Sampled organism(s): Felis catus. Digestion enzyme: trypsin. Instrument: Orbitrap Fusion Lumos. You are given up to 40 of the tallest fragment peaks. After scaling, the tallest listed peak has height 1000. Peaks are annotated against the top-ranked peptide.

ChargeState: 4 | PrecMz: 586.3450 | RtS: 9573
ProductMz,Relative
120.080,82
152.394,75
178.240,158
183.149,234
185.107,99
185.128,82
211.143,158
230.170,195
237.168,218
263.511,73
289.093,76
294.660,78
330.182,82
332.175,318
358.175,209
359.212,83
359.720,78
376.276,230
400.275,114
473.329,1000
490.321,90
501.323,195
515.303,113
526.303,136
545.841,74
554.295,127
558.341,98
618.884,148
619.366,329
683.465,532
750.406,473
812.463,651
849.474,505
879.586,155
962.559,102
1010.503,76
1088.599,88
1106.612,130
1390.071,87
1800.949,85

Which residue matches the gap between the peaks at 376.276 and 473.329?
The gap amounts to 97.053; the matching residue is proline (P) at residue mass 97.053.

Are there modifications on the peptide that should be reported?
Yes, specifically a TMT 6/10/11-plex tag on the N-terminus and a TMT 6/10/11-plex tag on K17.

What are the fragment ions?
[(376.276, "y1"), (473.329, "y2"), (237.168, "y2^2"), (683.465, "y4"), (879.586, "y6"), (618.884, "y9^2"), (490.321, "b2"), (619.366, "b3"), (750.406, "b4"), (849.474, "b5"), (962.559, "b6"), (1106.612, "b8"), (1088.599, "b8-H2O"), (183.149, "PL-CO internal"), (211.143, "PL internal"), (358.175, "PPY internal"), (554.295, "PPYPV internal"), (120.080, "imm. F"), (230.170, "cleaved tag")]

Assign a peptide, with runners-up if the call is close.
[TMT6plex]-LFEMVLGSPPYPVPLPK[TMT6plex]
Match probability: 0.99